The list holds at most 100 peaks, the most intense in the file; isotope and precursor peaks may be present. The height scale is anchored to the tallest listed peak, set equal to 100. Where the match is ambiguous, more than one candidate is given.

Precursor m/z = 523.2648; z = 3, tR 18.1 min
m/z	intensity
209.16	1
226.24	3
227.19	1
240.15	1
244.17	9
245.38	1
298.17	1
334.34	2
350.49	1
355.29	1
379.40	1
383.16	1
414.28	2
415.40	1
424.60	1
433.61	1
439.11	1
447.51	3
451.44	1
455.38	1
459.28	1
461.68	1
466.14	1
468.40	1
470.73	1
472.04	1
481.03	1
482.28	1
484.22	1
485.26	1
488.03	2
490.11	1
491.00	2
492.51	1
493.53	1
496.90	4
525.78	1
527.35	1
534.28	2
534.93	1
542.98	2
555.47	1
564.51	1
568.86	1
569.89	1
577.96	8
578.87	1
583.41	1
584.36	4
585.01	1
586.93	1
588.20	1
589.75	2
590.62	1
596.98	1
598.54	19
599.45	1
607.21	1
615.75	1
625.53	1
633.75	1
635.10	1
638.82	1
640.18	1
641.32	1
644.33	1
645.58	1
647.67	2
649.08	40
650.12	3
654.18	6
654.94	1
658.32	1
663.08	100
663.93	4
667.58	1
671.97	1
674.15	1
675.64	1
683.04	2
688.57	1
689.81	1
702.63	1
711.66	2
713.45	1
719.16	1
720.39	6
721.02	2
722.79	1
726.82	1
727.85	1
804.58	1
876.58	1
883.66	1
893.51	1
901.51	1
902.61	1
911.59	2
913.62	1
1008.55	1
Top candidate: (+27.99)-ASARPRPESSQEPK, 80% or other, 20%
Assigned peaks:
y2-H2O: 226.24
y2: 244.17
b6^2: 334.34
b8^2: 447.51
b9^2: 491.00
b10^2: 534.28
y10^2: 577.96
b11^2: 598.54
b12^2: 663.08

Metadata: Species in the dataset: Mus musculus and Rattus norvegicus. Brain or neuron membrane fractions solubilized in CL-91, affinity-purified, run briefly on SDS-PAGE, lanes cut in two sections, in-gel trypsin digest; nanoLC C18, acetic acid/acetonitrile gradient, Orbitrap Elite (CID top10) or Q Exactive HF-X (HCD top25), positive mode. Experimental condition: material: brain membrane fraction; treatment: affinity purification with anti-RTN4R; method: Orbitrap Elite, CID top10. Protein digestion was performed with trypsin. Expect fragment mass errors of up to 0.5 m/z.